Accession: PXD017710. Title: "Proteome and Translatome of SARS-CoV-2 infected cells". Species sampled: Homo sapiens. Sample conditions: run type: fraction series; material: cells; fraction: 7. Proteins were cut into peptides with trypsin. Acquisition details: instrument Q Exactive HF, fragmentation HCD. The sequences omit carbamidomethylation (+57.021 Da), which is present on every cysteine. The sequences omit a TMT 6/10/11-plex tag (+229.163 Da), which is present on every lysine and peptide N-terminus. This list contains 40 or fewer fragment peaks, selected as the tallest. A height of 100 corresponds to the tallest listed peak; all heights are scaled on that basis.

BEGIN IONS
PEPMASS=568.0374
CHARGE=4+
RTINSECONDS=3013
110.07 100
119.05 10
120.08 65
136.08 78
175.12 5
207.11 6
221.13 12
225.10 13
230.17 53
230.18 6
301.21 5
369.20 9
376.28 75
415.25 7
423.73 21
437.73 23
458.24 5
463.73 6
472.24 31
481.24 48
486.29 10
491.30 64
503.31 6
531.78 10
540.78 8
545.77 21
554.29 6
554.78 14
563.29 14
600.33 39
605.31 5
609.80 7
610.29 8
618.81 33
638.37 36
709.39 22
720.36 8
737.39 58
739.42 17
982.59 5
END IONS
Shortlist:
- ANANHHSFQMYTFDK | 0.99
Modified residues: only the fixed ones
Formula: C96[13C]8H151N25[15N]2O28S
Calculated mass: 2268.1152 Da
Precursor error: +2.3 ppm
Matched intensity: 87%
Cleavages seen: 13 of 14
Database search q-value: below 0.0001
Protein: Guanine nucleotide exchange factor VAV2 (VAV2, P52735)
Taxon: Homo sapiens
Observed mass: 2268.120 Da
Stretches of unproven order: M10-Y11
Fragment matches: 376.28 is y1; 491.30 is y2; 638.37 is y3; 739.42 is y4; 301.21 is b1; 415.25 is b2; 486.29 is b3; 600.33 is b4; 737.39 is b5; 369.20 is b5++; 437.73 is b6++; 481.24 is b7++; 554.78 is b8++; 618.81 is b9++; 720.36 is b5-NH3; 472.24 is b7-H2O++; 545.77 is b8-H2O++; 609.80 is b9-H2O++; 610.29 is b9-NH3++; 709.39 is a5; 225.10 is int HS; 110.07 is Imm-H; 120.08 is Imm-F; 136.08 is Imm-Y; 230.17 is cleaved tag